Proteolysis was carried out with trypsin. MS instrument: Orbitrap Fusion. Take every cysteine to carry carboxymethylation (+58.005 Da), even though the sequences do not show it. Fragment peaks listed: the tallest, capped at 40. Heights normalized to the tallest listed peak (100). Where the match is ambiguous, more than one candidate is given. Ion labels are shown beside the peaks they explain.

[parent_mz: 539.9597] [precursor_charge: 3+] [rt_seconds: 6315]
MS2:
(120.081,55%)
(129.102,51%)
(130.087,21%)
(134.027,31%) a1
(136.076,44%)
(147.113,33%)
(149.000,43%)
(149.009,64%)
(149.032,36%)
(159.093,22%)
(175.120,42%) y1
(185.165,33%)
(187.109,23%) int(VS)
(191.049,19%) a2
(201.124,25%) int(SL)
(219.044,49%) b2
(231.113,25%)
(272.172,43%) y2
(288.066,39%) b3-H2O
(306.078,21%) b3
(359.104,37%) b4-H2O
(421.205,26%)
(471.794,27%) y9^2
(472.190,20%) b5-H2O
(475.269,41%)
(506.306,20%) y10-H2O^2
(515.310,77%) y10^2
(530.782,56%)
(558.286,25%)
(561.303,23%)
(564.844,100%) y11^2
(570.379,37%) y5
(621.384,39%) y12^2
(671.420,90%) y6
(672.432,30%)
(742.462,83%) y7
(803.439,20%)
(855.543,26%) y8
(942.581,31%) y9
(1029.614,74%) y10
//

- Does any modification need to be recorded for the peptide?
  Modifications to report: none.

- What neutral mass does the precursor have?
  Multiplying (m/z − 1.00728) by 3 gives a neutral mass of 1616.857 Da.

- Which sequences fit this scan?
  CGSALVSSLATGLKPR
Est. probability: 0.99